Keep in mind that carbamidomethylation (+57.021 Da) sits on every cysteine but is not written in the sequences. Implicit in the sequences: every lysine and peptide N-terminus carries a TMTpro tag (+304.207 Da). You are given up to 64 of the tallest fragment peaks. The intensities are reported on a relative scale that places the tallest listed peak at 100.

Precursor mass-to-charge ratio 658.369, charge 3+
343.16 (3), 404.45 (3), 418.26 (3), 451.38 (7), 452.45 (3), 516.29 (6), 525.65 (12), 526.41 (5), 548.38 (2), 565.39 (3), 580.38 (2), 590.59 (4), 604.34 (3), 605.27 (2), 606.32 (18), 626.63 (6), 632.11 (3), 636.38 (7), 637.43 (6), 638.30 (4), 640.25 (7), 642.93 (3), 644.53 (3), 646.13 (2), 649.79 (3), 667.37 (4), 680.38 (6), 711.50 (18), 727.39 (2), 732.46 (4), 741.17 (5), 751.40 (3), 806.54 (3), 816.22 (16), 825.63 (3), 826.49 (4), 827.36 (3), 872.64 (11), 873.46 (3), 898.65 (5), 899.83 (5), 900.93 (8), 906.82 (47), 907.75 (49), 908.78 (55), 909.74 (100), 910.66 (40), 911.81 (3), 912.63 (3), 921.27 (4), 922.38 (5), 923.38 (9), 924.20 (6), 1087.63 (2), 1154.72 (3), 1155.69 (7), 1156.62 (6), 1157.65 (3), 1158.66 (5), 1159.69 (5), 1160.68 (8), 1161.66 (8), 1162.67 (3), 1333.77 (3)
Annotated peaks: 343.16 is y3+ | 525.65 is y6++ | 1333.77 is y9+ | 667.37 is y9++ | 806.54 is y11++ | 640.25 is b3+ | 923.38 is b6+ | 816.22 is b9++ | 924.20 is b6+ 13C
Proposed peptide: GMFPGEQFKPAR
How sure: 90%
Also possible: none
Mods: only the fixed ones
Elemental formula: C78[13C]14H143N19[15N]4O22S
Precursor neutral mass: 1972.085 Da

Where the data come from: Sample organism: Homo sapiens. The sample: material: retina (macular punch inferior to fovea); mixed in multiplex: post-mortem interval 12 h and 18 h, 7 donors; fraction: high pH fraction 31% acetonitrile. The peptides result from digestion with trypsin. The instrument in this experiment was Orbitrap Eclipse; ions were fragmented by CID. Fragment tolerance: 0.5 m/z.